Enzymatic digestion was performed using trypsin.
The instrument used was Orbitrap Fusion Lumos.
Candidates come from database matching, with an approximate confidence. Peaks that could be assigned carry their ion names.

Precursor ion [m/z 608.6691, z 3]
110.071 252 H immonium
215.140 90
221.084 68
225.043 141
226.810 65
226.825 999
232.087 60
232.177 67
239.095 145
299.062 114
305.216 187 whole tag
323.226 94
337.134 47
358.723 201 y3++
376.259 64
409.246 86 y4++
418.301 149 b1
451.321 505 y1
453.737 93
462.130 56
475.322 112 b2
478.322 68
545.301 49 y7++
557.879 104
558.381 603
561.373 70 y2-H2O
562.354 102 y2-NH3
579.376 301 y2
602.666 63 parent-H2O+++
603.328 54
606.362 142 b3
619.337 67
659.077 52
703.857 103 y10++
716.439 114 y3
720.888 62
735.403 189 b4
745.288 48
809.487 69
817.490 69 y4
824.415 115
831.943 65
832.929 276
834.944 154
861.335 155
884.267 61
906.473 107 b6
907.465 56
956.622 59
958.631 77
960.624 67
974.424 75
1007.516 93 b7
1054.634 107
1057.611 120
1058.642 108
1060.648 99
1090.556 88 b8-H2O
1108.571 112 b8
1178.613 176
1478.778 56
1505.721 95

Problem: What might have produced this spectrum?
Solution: (tmtpro)-IGMENGTTHQK(tmtpro)
Estimated confidence: 99%

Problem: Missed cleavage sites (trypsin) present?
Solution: No site was missed.

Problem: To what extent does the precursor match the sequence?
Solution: theoretical_mz=608.6692; error=-0.1 ppm.

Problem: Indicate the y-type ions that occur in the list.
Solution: y1, y2, y3, y4, y7 and y10.